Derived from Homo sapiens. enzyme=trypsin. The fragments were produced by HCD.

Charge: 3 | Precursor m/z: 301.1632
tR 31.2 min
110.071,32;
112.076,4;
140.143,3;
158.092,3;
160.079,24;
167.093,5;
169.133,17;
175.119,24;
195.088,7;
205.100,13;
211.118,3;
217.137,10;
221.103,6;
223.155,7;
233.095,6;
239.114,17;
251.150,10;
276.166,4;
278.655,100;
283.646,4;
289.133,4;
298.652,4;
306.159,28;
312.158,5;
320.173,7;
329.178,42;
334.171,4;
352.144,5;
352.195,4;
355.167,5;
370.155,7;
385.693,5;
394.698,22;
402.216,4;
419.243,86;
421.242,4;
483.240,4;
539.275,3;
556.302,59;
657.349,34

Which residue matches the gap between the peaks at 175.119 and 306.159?
Gap 131.040: methionine (M), residue mass 131.040.

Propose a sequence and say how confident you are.
* IMTHLMR	0.99

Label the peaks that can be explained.
| m/z | ion |
|---|---|
| 278.655 | y4++ |
| 419.243 | y3+ |
| 556.302 | y4+ |
| 329.178 | y5++ |
| 657.349 | y5+ |
| 110.071 | immonium H |
| 306.159 | y2+ |
| 175.119 | y1+ |
| 394.698 | y6++ |
| 239.114 | TH internal |
| 205.100 | MT-CO internal |
| 217.137 | a2+ |
| 251.150 | HL internal |
| 370.155 | MTH internal |
| 320.173 | y5-H2O++ |
| 223.155 | HL-CO internal |
| 221.103 | TH-H2O internal |
| 233.095 | MT internal |
| 385.693 | y6-H2O++ |
| 352.144 | MTH-H2O internal |
| 352.195 | THL internal |
| 289.133 | y2-NH3+ |
| 402.216 | y3-NH3+ |
| 483.240 | b4+ |
| 158.092 | y1-NH3+ |
| 539.275 | y4-NH3+ |
| 211.118 | TH-CO internal |

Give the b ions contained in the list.
b4.

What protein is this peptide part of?
Mitogen-activated protein kinase kinase kinase 7 (MAP3K7, O43318), residues 283 to 289.

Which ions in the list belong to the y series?
y1, y2, y3, y4, y5 and y6.